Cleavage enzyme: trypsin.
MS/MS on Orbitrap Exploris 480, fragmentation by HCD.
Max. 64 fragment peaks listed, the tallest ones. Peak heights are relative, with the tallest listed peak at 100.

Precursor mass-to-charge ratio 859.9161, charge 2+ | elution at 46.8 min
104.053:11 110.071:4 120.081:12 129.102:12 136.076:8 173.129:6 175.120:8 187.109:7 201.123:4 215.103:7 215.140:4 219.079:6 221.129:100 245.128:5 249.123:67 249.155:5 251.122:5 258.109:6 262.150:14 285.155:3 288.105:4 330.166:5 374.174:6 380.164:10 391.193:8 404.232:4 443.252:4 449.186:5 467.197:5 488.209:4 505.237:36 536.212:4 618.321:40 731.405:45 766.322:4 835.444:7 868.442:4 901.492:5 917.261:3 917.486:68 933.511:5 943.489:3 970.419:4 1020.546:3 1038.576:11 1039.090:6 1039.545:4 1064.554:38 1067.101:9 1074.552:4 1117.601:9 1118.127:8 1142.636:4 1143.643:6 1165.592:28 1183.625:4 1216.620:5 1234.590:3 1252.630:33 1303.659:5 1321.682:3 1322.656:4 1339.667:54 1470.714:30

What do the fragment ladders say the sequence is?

The 2+ precursor at m/z 859.9161 corresponds to a neutral mass of 1717.818 Da.

y ladder (C-terminus first), start = water + proton (19.018):
y1 175.120: +156.102 = R
y2 262.150: +87.030 = S
y3 391.193: +129.043 = E
y4 505.237: +114.044 = N
y5 618.321: +113.084 = L/I
y6 731.405: +113.084 = L/I
y7 917.486: +186.081 = W
y8 1064.554: +147.068 = F
y9 1165.592: +101.038 = T
y10 1252.630: +87.038 = S
y11 1339.667: +87.037 = S
y12 1470.714: +131.047 = M
Remainder from the last y ion to MH+: 248.11 = maybe F + T; order not shown

b series, read from the N-terminus, starting from a proton (1.007):
b2 249.123: +248.116 = maybe F + T; order not shown
b3 380.164: +131.041 = M
b4 467.197: +87.033 = S

Combined: (248.116 Da)MSSTFWLLNESR. These steps give only the mass of each gap. Each L may be isoleucine.

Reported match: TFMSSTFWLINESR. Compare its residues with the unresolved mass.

TF accounts for the 248.116 gap (calc. 248.116).
The peptide's calculated mass is 1717.813 Da.

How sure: 99%
What each peak is: 175.120: y1+, 262.150: y2+, 391.193: y3+, 505.237: y4+, 618.321: y5+, 731.405: y6+, 917.486: y7+, 1064.554: y8+, 1165.592: y9+, 1252.630: y10+, 1339.667: y11+, 1470.714: y12+, 249.123: b2+, 380.164: b3+, 467.197: b4+, 488.209: y4-NH3+, 449.186: b4-H2O+, 970.419: b8-H2O+, 221.129: a2+, 219.079: int MS, 104.053: imm(M), 120.081: imm(F)